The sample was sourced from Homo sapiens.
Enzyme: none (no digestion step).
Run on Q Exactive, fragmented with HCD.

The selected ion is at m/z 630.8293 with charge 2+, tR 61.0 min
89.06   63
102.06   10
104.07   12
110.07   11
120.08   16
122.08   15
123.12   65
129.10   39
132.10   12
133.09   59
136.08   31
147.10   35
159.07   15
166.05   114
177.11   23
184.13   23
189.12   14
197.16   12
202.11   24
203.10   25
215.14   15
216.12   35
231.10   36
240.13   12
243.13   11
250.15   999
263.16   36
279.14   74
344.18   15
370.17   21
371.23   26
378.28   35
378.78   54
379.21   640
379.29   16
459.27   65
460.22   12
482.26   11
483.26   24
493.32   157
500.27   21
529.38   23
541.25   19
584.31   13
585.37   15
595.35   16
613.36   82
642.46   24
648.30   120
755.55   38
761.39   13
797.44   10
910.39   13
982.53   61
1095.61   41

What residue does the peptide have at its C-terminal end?
Methionine, M.

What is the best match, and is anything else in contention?
KEIELPSGQLM(ox), 99%

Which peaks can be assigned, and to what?
102.06: imm E
166.05: y1
215.14: y2-64
240.13: b2-18
279.14: y2
371.23: b3
482.26: b4-18
483.26: b9-17^2
500.27: b4
584.31: y6-64
595.35: b5-18
613.36: b5
648.30: y6
761.39: y7
797.44: b7
982.53: b9
1095.61: b10